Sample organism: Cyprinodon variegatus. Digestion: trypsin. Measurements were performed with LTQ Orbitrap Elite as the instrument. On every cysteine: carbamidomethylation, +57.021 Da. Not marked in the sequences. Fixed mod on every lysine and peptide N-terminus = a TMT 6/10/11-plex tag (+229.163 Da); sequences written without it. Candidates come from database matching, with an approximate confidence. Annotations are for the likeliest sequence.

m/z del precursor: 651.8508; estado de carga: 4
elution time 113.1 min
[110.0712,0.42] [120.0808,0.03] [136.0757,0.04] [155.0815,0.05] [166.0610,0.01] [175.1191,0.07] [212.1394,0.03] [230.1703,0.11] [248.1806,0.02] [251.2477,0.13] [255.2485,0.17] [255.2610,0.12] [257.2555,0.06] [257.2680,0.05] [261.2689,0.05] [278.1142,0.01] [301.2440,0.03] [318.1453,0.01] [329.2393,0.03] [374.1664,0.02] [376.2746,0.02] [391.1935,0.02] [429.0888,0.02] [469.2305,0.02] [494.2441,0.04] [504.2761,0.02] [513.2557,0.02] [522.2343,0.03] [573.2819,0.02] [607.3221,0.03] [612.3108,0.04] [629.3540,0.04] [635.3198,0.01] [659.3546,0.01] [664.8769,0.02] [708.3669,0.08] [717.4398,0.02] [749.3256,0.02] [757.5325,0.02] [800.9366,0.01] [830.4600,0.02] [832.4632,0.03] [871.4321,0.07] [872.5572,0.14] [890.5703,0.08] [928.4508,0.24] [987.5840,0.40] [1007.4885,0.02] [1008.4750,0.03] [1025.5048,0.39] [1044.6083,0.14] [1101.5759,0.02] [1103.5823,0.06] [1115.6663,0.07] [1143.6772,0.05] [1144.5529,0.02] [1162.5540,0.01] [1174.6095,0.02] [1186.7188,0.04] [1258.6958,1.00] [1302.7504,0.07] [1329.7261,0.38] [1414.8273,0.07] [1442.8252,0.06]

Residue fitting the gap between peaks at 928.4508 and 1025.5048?
A gap of 97.0540 fits proline (P), residue mass 97.0528.

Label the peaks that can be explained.
imm H at 110.0712 | imm F at 120.0808 | imm Y at 136.0757 | int. PG at 155.0815 | y1 at 175.1191 | whole tag at 230.1703 | int. GYG at 278.1142 | a1 at 301.2440 | int. PGY at 318.1453 | b1 at 329.2393 | y3-NH3 at 374.1664 | y3 at 391.1935 | y4 at 504.2761 | y9 2+ at 513.2557 | int. PGYGF at 522.2343 | int. PGYGFL at 635.3198 | int. AKDN[Deamidated] at 659.3546 | y6 at 708.3669 | b3 at 757.5325 | b12-NH3 2+ at 830.4600 | y7 at 871.4321 | b4 at 872.5572 | y8 at 928.4508 | b5 at 987.5840 | y9-H2O at 1007.4885 | y9-NH3 at 1008.4750 | y9 at 1025.5048 | b6 at 1044.6083 | b7 at 1143.6772 | y10-H2O at 1144.5529 | y10 at 1162.5540 | b8 at 1258.6958 | a10 at 1414.8273 | b10 at 1442.8252

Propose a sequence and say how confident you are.
VAKDN[Deamidated]GVDAIHPGYGFLSER
Posterior probability: 0.99

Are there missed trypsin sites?
1 missed, following K3.

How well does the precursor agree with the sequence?
Computed m/z 651.8510, giving -0.3 ppm error.

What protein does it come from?
Pyruvate carboxylase (A0A3Q2FYH2), residues 106 to 125 (not unique: other genes encoding it, 1).